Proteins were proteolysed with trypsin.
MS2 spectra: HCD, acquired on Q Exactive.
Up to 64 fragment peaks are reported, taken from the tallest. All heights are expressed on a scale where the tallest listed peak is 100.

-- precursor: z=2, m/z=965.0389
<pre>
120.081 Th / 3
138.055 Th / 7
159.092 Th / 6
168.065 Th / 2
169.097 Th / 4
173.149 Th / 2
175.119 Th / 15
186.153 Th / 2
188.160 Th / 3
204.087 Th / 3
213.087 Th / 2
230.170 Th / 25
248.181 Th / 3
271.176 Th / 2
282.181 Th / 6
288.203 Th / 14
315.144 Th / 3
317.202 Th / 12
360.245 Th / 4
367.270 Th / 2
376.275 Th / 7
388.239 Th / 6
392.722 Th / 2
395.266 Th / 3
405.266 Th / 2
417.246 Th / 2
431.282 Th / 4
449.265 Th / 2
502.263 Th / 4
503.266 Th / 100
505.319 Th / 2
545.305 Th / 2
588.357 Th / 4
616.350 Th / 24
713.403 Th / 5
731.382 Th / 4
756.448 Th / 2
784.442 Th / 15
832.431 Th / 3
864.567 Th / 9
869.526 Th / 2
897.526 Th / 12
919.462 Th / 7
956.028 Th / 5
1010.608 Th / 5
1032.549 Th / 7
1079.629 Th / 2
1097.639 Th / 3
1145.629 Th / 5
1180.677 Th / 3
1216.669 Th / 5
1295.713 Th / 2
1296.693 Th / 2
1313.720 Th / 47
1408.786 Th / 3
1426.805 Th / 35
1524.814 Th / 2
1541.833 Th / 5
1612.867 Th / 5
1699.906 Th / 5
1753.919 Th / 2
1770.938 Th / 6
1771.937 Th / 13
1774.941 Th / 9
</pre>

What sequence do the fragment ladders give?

In neutral form, the 2+ precursor at m/z 965.0389 has a mass of 1928.063 Da.

The y series is read from the C-terminus and starts from water plus a proton (19.018):
y1 175.119: +156.101 = R
y2 288.203: +113.084 = L/I
y3 417.246: +129.043 = E
y4 545.305: +128.059 = Q
y5 731.382: +186.077 = W
y6 832.431: +101.049 = T
y7 919.462: +87.031 = S
y8 1032.549: +113.087 = L/I
y9 1145.629: +113.080 = L/I
y10 1216.669: +71.040 = A
y11 1313.720: +97.051 = P
y12 1426.805: +113.085 = L/I
y13 1541.833: +115.028 = D
y14 1612.867: +71.034 = A
Spacing between the final y ion and MH+: 316.20 = S with the terminal +229.16

b series, reading in from the N-terminus, initial value a proton (1.007):
b1 317.202: +316.195 = S with the terminal +229.16
b2 388.239: +71.037 = A
b3 503.266: +115.027 = D
b4 616.350: +113.084 = L/I
b5 713.403: +97.053 = P
b6 784.442: +71.039 = A
b7 897.526: +113.084 = L/I
b8 1010.608: +113.082 = L/I
b9 1097.639: +87.031 = S

(+229.16)-SADLPAIISTWQELR matches; calculated mass 1928.057 Da. The steps do not tell L from I, so the letters chosen there are not shown by the ladders.

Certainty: confident, 99%
Interpreted peaks: b_3 = 503.266; y_11 = 1313.720; y_12 = 1426.805; tag ion = 230.170; b_4 = 616.350; b_6 = 784.442; y_1 = 175.119; y_2 = 288.203; b_7 = 897.526; b_1 = 317.202; y_8 = 1032.549; y_7 = 919.462; b_2 = 388.239; internal-LPA = 282.181; W immonium = 159.092; y_9 = 1145.629; y_14 = 1612.867; b_8 = 1010.608; y_10 = 1216.669; y_13 = 1541.833; b_5 = 713.403; precursor-H2O++ = 956.028; a_2 = 360.245; a_4 = 588.357; internal-PA = 169.097; y_5 = 731.382; b_10-H2O = 1180.677; y_6 = 832.431; internal-WQ = 315.144; y_12-H2O = 1408.786; b_9 = 1097.639; internal-LPAI = 395.266; y_11-H2O = 1295.713; y_4 = 545.305; a_7 = 869.526; y_2-NH3 = 271.176; a_6 = 756.448; b_9-H2O = 1079.629; y_13-NH3 = 1524.814; y_11-NH3 = 1296.693; y_3 = 417.246